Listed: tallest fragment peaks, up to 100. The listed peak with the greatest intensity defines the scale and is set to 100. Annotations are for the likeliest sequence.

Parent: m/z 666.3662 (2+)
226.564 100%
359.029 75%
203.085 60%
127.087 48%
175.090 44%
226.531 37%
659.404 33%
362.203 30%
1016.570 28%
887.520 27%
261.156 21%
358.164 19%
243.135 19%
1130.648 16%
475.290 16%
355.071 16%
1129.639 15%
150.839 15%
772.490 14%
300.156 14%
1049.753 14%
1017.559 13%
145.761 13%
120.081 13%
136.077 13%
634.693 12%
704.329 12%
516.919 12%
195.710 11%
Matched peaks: 261.16 is y3 +GGK | 362.20 is y4 +T | 475.29 is y5 +L | 659.40 is y7 +AI | 772.49 is y8 +I | 887.52 is y9 +D | 1016.57 is y10 +E | 1129.64 is y11 +L | 203.09 is b2 +AM | 175.09 is a2 | 300.16 is int. DIA | 358.16 is int. LED | 1130.65 is y11 M+1
Best hit: AMLEDIAILTGGK - fair; AMLEDLAILTGGK - speculative

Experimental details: Sample details: material: tomb wall material. The digesting enzyme was trypsin. Fragmentation by HCD; spectra measured on Orbitrap Exploris 480.